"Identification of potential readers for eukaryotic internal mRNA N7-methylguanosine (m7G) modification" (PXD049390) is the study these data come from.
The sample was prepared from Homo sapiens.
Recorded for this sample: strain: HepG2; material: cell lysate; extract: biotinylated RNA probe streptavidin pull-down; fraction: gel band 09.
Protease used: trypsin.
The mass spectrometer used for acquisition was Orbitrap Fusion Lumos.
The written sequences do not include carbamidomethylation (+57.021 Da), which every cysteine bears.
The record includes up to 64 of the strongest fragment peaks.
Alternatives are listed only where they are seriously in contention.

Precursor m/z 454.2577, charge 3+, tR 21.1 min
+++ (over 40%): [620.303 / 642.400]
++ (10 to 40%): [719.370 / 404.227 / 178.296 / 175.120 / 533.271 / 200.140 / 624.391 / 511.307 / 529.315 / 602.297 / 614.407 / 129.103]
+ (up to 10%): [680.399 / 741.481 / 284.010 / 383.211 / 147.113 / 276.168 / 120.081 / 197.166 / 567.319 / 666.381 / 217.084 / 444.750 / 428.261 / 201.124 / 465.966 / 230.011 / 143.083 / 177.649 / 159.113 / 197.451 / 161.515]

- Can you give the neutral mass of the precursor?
  From (m/z − 1.00728) × 3 we get 1359.751 Da.

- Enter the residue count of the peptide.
  Residue count: 11.

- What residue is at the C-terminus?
  The residue is arginine (R).

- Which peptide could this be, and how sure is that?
  * KLWTLVSEQTR, probability 99%

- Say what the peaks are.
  {"175.120": "y1", "217.084": "internal-SE", "276.168": "y2", "404.227": "y3", "511.307": "b4-H2O", "529.315": "b4", "533.271": "y4", "602.297": "y5-H2O", "614.407": "a5", "620.303": "y5", "624.391": "b5-H2O", "642.400": "b5", "719.370": "y6"}

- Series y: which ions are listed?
  y1, y2, y3, y4, y5 and y6.

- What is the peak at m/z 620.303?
  m/z: 620.303 | Ion: y5 | Description: the last 5 residues (SEQTR), charge 1+

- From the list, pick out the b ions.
  b4 and b5.

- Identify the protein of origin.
  Large ribosomal subunit protein uL15 (RPL27A, P46776), residues 77 to 87.